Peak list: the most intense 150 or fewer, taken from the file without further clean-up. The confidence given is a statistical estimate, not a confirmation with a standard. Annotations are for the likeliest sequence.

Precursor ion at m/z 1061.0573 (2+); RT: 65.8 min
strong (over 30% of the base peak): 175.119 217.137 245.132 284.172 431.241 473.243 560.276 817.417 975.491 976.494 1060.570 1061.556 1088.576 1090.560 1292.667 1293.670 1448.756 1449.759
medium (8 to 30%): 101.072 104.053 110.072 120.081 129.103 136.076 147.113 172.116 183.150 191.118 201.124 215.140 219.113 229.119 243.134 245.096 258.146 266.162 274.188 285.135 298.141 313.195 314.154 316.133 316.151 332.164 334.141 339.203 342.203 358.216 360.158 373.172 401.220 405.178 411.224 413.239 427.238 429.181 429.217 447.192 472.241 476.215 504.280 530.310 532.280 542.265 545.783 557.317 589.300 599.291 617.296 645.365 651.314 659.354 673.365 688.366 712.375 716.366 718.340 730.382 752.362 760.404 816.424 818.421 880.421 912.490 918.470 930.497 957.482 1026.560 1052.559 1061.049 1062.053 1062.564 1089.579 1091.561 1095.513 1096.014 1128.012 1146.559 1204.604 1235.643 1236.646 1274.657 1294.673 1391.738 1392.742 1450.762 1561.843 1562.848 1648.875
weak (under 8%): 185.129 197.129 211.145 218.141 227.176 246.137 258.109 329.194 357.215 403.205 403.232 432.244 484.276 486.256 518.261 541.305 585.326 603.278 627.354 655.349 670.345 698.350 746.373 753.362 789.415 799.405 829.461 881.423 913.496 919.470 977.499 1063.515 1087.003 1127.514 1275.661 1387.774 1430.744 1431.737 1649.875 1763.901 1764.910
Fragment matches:
104.053	imm(M)
110.072	imm(H)
120.081	imm(F)
129.103	y1-H2O
147.113	y1
201.124	internal SL
217.137	a2
218.141	a2 13C
227.176	internal IL
229.119	internal LD
245.132	b2
246.137	b2 13C
258.146	internal SLG
266.162	y2-H2O
284.172	y2
285.135	internal FH
298.141	internal LDS-H2O
316.151	internal LDS
342.203	internal ILD
357.215	internal SLGV
358.216	b3
373.172	internal DSLG
431.241	y3
432.244	y3 13C
473.243	b4
530.310	y4
532.280	a5
542.265	b5-H2O
560.276	b5
645.365	a6
655.349	b6-H2O
659.354	y5
673.365	b6
712.375	b7-H2O
716.366	y14-NH3 2+
730.382	b7
760.404	y6
799.405	y7-H2O
816.424	y16-NH3 2+
817.417	y7
818.421	y7 13C
918.470	y8
919.470	y8 13C
957.482	y9-H2O
975.491	y9
976.494	y9 13C
977.499	y9 13C2
1088.576	y10
1089.579	y10 13C
1235.643	y11
1236.646	y11 13C
1274.657	y12-H2O
1275.661	y12-H2O 13C
1292.667	y12
1293.670	y12 13C
1294.673	y12 13C2
1391.738	y13
1392.742	y13 13C
1430.744	y14-H2O
1431.737	y14-H2O 13C
1448.756	y14
1449.759	y14 13C
1450.762	y14 13C2
1561.843	y15
1562.848	y15 13C
1648.875	y16
1649.875	y16 13C
1763.901	y17
1764.910	y17 13C
Best candidate: MILDSLGVGFLGTGTEVFHK
Match probability: 0.99
Mods: none
Molecular formula: C97H153N23O28S
Monoisotopic mass: 2120.0976 Da
Precursor error: +1.1 ppm
Share of listed intensity explained: 59%
Bonds covered: 18 of 19
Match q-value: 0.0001
Protein: Cis-aconitate decarboxylase (Acod1, P54987)
Protein positions: 33-52

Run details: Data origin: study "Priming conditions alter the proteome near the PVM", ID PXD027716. The sample is from Mus musculus. Recorded for this sample: strain: T. gondii ME49 expressing GFP and luciferase; material: bone marrow-derived dendritic cells; treatment: Toxoplasma gondii infection; time: 2 h post-infection. Proteins were proteolysed with trypsin. Acquired on Q Exactive HF with HCD.